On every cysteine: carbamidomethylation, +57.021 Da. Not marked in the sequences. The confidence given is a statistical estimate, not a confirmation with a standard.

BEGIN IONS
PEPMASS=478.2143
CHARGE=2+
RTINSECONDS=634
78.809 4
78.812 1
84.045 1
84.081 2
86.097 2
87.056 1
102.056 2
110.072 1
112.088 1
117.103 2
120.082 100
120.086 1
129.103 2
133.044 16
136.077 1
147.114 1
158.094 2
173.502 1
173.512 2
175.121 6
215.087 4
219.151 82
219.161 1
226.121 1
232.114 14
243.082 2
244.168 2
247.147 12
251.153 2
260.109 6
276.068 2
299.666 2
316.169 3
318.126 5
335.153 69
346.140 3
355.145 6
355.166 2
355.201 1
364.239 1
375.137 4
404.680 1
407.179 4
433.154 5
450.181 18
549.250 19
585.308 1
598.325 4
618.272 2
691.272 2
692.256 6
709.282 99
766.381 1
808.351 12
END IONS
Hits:
* FVCVDCR - 0.99
Modifications: only the fixed ones
Theoretical neutral mass: 954.4052 Da
Bonds covered: 6 of 6
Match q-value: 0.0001
Protein: Argininosuccinate synthase (ARG1, P22768)
Protein positions: 58-64
Organism: Saccharomyces cerevisiae
Observed mass: 954.414 Da
Order taken from the database: none
Peak assignments: 120.08: Imm-F | 709.28: y5 | 219.15: a2 | 335.15: y2 | 549.25: y4 | 450.18: y3 | 133.04: Imm-C(cam) | 232.11: internal VC-CO | 808.35: y6 | 247.15: b2 | 260.11: internal VC | 692.26: y5-NH3 | 175.12: y1 | 355.15: y5 2+ | 318.13: y2-NH3 | 433.15: y3-NH3 | 375.14: internal CVD | 407.18: b3 | 346.14: y5-H2O 2+ | 276.07: internal DC | 691.27: y5-H2O | 158.09: y1-NH3 | 404.68: y6 2+ | 112.09: Imm-R-NH3

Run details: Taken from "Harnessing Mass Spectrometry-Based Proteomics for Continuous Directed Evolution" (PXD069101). The specimen is from Saccharomyces cerevisiae. Sample conditions: method: nano C18 LC, Orbitrap Fusion DDA, label-free. Proteolytic enzyme: trypsin. The technique used to fragment the peptides was HCD.